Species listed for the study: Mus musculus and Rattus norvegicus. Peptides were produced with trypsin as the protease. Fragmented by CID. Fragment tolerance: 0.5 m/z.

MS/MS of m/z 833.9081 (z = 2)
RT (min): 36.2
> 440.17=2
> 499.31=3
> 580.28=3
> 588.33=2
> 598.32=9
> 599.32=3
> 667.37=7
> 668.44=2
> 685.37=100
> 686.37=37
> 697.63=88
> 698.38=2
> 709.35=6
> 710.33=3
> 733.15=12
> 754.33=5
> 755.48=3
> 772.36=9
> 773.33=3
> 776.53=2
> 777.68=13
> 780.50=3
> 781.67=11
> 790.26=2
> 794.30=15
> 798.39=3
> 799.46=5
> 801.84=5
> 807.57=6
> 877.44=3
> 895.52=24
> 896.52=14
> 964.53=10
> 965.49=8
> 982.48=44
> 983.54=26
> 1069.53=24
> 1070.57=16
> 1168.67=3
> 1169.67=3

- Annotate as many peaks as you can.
  588.33: y5, 685.37: y6, 798.39: y7, 895.52: y8, 1069.53: y9, 1168.67: y10, 697.63: y12(2+), 733.15: y13(2+), 776.53: y14(2+), 499.31: b5, 598.32: b6, 772.36: b7, 982.48: b9, 667.37: y6-H2O, 780.50: y7-H2O, 877.44: y8-H2O, 580.28: b6-H2O, 754.33: b7-H2O, 964.53: b9-H2O, 599.32: b6 13C, 686.37: y6 13C, 755.48: b7-H2O 13C, 773.33: b7 13C, 896.52: y8 13C, 983.54: b9 13C, 1070.57: y9 13C

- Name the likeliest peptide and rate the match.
  DSAPQVC[+71.0371]PIPPEQSK, probability 0.90

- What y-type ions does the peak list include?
  y5, y6, y7, y8, y9, y10, y12, y13 and y14.